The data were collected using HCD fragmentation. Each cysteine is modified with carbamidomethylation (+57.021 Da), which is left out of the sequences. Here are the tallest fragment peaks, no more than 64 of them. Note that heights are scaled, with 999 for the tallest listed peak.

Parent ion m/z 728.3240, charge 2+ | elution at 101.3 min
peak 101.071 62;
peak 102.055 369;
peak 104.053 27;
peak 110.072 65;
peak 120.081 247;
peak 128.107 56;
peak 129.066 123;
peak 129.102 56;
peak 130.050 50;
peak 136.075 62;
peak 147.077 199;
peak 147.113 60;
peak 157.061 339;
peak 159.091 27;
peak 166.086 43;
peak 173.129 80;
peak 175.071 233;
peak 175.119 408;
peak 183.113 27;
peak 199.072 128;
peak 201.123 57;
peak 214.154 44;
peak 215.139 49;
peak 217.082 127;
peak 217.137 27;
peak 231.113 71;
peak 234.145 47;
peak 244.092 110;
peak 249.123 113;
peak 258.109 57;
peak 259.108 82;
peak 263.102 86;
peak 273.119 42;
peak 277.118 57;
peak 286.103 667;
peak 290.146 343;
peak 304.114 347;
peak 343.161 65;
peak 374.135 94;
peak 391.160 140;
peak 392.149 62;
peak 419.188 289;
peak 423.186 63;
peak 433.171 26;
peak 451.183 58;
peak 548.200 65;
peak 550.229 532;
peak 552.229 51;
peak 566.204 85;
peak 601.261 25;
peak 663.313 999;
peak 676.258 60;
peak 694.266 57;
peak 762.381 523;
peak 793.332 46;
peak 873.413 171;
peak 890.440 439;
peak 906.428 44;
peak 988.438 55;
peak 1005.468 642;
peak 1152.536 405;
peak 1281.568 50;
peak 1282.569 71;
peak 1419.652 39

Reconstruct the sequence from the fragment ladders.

Precursor: m/z 728.3240; charge: 2+; neutral mass: 1454.633 Da.

The y ions, taken from the C-terminus, build up from water plus a proton (19.018):
y1 175.119: +156.101 = R
y2 290.146: +115.027 = D
y3 419.188: +129.042 = E
y4 550.229: +131.041 = M
y5 663.313: +113.084 = L/I
y6 762.381: +99.068 = V
y7 890.440: +128.059 = Q
y8 1005.468: +115.028 = D
y9 1152.536: +147.068 = F
y10 1281.568: +129.032 = E
Gap from the last y ion to MH+: 174.07 = tentatively S + S

b ladder, read from the N-terminal end, beginning with a proton (1.007):
b2 175.071: +174.064 = tentatively S + S
b3 304.114: +129.043 = E
b4 451.183: +147.069 = F
b5 566.204: +115.021 = D
b6 694.266: +128.062 = Q
b7 793.332: +99.066 = V
b8 906.428: +113.096 = L/I

What the steps support is {174.064}EFDQVLMEDR; they leave the rest open. I and L are not distinguished.

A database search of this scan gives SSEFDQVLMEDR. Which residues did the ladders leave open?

- SS: calculated 174.064, observed 174.064
Calculated mass 1454.635 Da; observed 1454.633 Da.

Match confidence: very high, 99%
Explained peaks: y1 at 175.119, y2 at 290.146, y3 at 419.188, y4 at 550.229, y5 at 663.313, y6 at 762.381, y7 at 890.440, y8 at 1005.468, y9 at 1152.536, y10 at 1281.568, b2 at 175.071, b3 at 304.114, b4 at 451.183, b5 at 566.204, b6 at 694.266, b7 at 793.332, b8 at 906.428, y2-NH3 at 273.119, y7-NH3 at 873.413, y8-NH3 at 988.438, b2-H2O at 157.061, b3-H2O at 286.103, b4-H2O at 433.171, b5-H2O at 548.200, b6-H2O at 676.258, a2 at 147.077, a4 at 423.186, SE-H2O internal at 199.072, SE internal at 217.082, DQ internal at 244.092, EF-CO internal at 249.123, EF-H2O internal at 259.108, FD internal at 263.102, EF internal at 277.118, DQV internal at 343.161, FDQ internal at 391.160, Q immonium at 101.071, E immonium at 102.055, M immonium at 104.053, F immonium at 120.081, y10 13C at 1282.569